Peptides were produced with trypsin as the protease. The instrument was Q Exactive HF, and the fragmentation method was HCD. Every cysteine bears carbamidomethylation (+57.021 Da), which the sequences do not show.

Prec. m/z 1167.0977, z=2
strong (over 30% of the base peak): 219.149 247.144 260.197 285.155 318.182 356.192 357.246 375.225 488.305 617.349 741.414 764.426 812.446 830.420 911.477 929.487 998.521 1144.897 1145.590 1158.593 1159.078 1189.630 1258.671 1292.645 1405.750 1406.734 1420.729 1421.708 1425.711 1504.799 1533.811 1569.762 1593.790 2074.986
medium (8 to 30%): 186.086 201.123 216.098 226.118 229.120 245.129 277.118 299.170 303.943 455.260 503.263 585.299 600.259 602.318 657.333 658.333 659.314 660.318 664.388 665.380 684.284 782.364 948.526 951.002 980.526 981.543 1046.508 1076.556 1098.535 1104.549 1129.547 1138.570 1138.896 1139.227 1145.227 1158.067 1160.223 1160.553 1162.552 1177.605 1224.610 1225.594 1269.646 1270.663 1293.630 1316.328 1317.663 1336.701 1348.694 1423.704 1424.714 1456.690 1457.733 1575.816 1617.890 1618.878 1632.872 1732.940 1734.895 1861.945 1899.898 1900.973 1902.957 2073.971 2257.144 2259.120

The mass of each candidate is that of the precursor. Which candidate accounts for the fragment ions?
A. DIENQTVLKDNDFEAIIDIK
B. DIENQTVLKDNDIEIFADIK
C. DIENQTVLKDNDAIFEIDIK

The answer is C.

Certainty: firm, 99%
Ions assigned:
a2	201.123
b2	229.120
y2	260.197
y3	375.225
y4	488.305
b5	600.259
y5	617.349
b6-NH3	684.284
y6	764.426
b7-H2O	782.364
y8	948.526
b10-H2O	1138.570
parent-NH3++	1158.593
y10	1177.605
y11	1292.645
y12	1420.729
b13	1456.690
y13	1533.811
b14	1569.762
y14	1632.872
b18	2073.971
b18 isotope	2074.986